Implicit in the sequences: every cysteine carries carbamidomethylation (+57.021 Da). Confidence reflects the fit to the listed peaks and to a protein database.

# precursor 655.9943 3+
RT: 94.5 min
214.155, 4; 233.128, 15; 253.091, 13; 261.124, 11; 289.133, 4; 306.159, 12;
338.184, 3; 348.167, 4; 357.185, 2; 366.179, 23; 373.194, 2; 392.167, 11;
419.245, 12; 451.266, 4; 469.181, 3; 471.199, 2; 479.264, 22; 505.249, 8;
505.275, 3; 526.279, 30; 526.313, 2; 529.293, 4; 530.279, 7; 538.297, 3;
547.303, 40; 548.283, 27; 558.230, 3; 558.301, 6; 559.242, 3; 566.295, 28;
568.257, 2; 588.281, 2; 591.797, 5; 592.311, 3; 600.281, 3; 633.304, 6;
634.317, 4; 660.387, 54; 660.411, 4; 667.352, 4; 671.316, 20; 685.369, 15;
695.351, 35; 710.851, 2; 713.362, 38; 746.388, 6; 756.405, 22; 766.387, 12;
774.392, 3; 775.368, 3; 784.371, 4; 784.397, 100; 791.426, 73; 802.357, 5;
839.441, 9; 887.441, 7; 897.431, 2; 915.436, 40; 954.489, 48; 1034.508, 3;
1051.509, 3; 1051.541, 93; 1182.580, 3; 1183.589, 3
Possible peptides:
1) HDIISFAMPYMIQIMR	confident, 99%
Modifications: none; Molecular formula: C89H140N22O22S3; Calculated monoisotopic mass: 1964.9675 Da; Backbone bonds with an ion: 13 of 15; Stretches of unproven order: H1-D2, M15-R16
Annotation:
b7 784.40
y8 1051.54
y6 791.43
y5 660.39
y7 954.49
b8 915.44
y4 547.30
b6 713.36
b6-H2O 695.35
y8++ 526.28
b5 566.30
b5-H2O 548.28
b3 366.18
a7 756.41
b4 479.26
int PY-CO 233.13
a6 685.37
b2 253.09
b7-H2O 766.39
y2 306.16
y3 419.25
int MPY 392.17
int PY 261.12
int PYMI 505.25
y4-NH3 530.28
b15-H2O++ 887.44
int PYMIQ 633.30
int PYMIQI 746.39
y9++ 591.80
y2-NH3 289.13
a4 451.27
y4-H2O 529.29
b3-H2O 348.17
y9 isotope 1183.59
y8-NH3 1034.51
y6-NH3 774.39
a5 538.30
a3 338.18
y9 1182.58
b6++ 357.19
int MIQ 373.19
b10++ 588.28
b8-H2O 897.43

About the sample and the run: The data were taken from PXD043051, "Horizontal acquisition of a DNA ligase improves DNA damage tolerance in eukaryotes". This sample is of Adineta vaga origin. Experimental condition: material: whole animal soluble protein extract. Peptides were generated by digestion with trypsin. Acquired on timsTOF Pro.